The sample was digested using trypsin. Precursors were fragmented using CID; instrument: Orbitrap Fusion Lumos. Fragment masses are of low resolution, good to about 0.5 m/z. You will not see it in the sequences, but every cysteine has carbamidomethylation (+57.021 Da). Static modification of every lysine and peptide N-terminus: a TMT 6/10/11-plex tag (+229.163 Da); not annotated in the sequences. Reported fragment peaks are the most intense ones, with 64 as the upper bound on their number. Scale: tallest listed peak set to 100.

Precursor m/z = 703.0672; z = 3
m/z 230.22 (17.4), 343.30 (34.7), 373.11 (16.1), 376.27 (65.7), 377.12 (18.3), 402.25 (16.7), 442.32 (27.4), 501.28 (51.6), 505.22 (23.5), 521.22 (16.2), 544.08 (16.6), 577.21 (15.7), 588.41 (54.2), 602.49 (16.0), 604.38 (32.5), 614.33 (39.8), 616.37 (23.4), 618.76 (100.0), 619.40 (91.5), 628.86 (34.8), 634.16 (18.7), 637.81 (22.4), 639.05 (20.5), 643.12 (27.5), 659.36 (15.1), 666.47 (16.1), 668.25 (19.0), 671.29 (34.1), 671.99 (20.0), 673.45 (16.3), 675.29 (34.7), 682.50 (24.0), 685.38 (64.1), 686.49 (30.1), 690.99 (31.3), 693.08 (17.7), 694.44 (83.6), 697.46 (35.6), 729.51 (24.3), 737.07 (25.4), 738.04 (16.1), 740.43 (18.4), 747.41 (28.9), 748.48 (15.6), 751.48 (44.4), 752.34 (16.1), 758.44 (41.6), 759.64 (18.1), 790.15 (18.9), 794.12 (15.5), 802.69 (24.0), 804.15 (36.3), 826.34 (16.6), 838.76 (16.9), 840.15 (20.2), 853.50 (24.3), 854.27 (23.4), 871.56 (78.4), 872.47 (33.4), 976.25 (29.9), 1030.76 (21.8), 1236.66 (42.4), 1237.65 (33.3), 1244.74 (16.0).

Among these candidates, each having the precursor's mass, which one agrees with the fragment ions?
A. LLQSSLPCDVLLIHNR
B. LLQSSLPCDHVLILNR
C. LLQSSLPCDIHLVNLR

C

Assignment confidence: 0.99
Marked peaks: 343.30 [b(1)] | 376.27 [y(6)^2] | 402.25 [y(3)] | 501.28 [y(4)] | 614.33 [y(5)] | 618.76 [y(10)^2] | 666.47 [y(11)-H2O^2] | 671.29 [b(4)] | 675.29 [y(11)^2] | 697.46 [precursor-H2O^3] | 740.43 [b(5)-H2O] | 747.41 [b(11)^2] | 751.48 [y(6)] | 752.34 [y(6) iso1] | 758.44 [b(5)] | 759.64 [b(5) iso1] | 804.15 [b(12)^2] | 826.34 [y(14)^2] | 853.50 [b(13)^2 or b(6)-H2O] | 871.56 [b(6)] | 872.47 [b(6) iso1] | 1236.66 [y(10)] | 1237.65 [y(10) iso1]